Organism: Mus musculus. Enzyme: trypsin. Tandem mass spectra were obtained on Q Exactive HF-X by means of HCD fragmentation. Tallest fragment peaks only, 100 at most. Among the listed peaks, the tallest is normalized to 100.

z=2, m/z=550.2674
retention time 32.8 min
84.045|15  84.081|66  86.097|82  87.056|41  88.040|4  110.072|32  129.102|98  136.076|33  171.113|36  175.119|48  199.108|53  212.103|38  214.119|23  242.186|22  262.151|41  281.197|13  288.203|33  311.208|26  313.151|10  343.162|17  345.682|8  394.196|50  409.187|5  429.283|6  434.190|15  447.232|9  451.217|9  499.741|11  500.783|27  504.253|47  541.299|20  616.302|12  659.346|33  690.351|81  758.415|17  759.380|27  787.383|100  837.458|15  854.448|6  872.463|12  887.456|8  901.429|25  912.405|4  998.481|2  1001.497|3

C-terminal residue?
Arginine (R).

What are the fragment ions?
87.056 is imm N, 171.113 is a2, 175.119 is y1, 199.108 is b2, 313.151 is b3, 394.196 is y7++, 447.232 is y4, 451.217 is y8++, 499.741 is y9++, 504.253 is y5, 787.383 is y7, 901.429 is y8, 998.481 is y9

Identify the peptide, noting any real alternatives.
TPNPWGTGNR (confidence 0.99)